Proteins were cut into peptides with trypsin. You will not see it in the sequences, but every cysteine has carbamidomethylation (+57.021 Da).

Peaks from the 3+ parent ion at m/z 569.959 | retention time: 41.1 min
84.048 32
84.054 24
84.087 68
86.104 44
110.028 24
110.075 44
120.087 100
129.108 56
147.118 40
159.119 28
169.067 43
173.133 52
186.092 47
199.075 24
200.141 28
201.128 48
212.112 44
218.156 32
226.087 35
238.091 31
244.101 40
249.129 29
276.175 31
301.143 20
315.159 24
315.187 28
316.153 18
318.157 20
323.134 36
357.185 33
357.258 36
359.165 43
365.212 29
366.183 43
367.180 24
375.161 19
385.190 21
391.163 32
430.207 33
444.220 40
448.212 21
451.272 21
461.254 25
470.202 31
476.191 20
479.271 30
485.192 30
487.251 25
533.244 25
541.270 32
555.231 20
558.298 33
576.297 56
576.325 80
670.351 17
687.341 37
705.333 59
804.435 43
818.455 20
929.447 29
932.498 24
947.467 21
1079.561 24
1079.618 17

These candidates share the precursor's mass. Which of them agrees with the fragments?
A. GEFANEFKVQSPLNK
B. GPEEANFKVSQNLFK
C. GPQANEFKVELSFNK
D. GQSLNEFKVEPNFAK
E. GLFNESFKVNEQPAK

Answer: D
Matched b and y ions stand at 1 for A, 1 for B, 1 for C, 10 for D and 2 for E.

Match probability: 99%
Peak labels:
ion	m/z
E-H2O immonium	84.048
y1-H2O	129.108
y1	147.118
b2-NH3	169.067
b2	186.092
y2-H2O	200.141
y2-NH3	201.128
y2	218.156
LNE internal	357.185
y3	365.212
NEF internal	391.163
b8-NH3^2	444.220
y4-H2O	461.254
y4	479.271
b10-NH3^2	558.298
y5	576.325
y6-H2O	687.341
y6	705.333
y7	804.435
y8	932.498
y9	1079.561